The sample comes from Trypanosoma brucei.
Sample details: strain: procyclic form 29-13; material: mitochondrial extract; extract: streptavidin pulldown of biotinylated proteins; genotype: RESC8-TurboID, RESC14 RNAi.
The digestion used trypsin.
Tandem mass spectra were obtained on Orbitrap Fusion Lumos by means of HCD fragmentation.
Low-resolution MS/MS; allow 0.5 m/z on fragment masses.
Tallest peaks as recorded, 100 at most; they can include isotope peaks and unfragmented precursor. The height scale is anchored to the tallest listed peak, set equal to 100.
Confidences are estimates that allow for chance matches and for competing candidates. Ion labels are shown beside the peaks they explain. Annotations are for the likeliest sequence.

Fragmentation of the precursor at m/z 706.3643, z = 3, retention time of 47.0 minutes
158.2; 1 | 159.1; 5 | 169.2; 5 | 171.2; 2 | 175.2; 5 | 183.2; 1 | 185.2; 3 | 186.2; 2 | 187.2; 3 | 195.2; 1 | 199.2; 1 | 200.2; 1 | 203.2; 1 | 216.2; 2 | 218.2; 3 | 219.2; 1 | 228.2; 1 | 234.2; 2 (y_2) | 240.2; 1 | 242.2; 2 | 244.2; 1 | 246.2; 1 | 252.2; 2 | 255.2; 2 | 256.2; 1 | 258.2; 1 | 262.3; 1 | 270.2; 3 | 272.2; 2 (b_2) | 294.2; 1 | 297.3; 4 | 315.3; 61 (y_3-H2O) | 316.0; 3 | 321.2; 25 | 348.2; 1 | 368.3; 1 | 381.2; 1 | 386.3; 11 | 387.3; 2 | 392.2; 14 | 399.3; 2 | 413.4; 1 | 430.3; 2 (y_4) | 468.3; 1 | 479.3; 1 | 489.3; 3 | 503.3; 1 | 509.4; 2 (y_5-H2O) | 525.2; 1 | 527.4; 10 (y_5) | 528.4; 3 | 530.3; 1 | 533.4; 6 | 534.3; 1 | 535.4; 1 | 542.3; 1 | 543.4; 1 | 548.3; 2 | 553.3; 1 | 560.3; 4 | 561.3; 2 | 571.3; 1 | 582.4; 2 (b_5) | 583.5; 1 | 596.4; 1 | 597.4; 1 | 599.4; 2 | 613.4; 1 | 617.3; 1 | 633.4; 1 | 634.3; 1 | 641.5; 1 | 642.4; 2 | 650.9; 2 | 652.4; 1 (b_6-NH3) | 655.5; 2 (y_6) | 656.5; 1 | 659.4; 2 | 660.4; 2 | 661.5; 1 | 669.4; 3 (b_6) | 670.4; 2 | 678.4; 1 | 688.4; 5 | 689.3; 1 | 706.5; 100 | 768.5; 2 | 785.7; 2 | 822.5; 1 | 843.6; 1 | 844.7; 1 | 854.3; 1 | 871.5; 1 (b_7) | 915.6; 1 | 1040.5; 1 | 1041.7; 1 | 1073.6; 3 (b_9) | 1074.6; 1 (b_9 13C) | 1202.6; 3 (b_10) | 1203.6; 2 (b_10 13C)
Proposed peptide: DRPVNSW(+15.99)SDEFLKPPVSK
Match confidence: fairly confident
Next best: none
Mods: oxidation on W7
Molecular formula: C95H145N25O30
Matched intensity: 25%
Organism: Trypanosoma brucei
Neutral mass: 2116.071 Da
Residues the ladder does not order: D1-R2, P3-N5, S8-D9, F11-L12, P15-V16, S17-K18